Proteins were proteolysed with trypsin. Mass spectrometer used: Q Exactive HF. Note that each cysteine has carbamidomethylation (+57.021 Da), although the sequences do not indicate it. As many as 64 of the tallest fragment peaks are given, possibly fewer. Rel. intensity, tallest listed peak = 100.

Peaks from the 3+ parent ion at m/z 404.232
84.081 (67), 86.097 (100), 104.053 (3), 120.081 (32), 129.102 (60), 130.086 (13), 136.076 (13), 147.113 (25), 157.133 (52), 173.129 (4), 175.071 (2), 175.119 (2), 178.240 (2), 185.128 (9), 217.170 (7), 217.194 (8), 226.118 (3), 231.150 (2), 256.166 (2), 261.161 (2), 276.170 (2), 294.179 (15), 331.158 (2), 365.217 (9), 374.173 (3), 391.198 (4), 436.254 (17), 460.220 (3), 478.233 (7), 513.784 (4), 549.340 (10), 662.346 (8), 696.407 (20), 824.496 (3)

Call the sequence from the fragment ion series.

The precursor's neutral mass is 1209.674 Da, given m/z 404.232 and charge 3+.

Here is the y series, read from the C-terminus and starting from water plus a proton (19.018):
y1 147.113: +128.095 = K
y2 294.179: +147.066 = F
y3 365.217: +71.038 = A
y4 436.254: +71.037 = A
y5 549.340: +113.086 = L/I
y6 696.407: +147.067 = F
y7 824.496: +128.089 = K
Remaining mass between the last y ion and MH+: 386.19 = a gap, not read here

Series: b; read from: N-terminus; start: a proton (1.007):
b2 185.128: +184.121 = a gap, perhaps A + L/I
b(n) 662.346: +477.218 = a gap, not read here

From b 185.128, y 824.496 and the neutral mass: 202.06 = a gap, perhaps A + M, or D + S

Combined: (184.121 Da)(202.06 Da)KFLAAFK. These steps give only the mass of each gap. Mass does not tell L from I, so L stands for either.

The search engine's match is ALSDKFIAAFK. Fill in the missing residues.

AL weighs 184.121, for the gap of 184.121.
SD weighs 202.059, for the gap of 202.06.
Total: 1209.676 Da calculated, 1209.674 Da from the precursor.

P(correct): 99%
Fragment annotation: y1+ (147.11), y2+ (294.18), y3+ (365.22), y4+ (436.25), y5+ (549.34), y6+ (696.41), y7+ (824.50), y9++ (513.78), b2+ (185.13), b6+ (662.35), y1-H2O+ (129.10), y1-NH3+ (130.09), y2-H2O+ (276.17), a2+ (157.13), int(IAA) (256.17), int(FI) (261.16), int(SDK) (331.16), int(DKF) (391.20), immonium K-NH3 (84.08), immonium L/I (86.10), immonium F (120.08)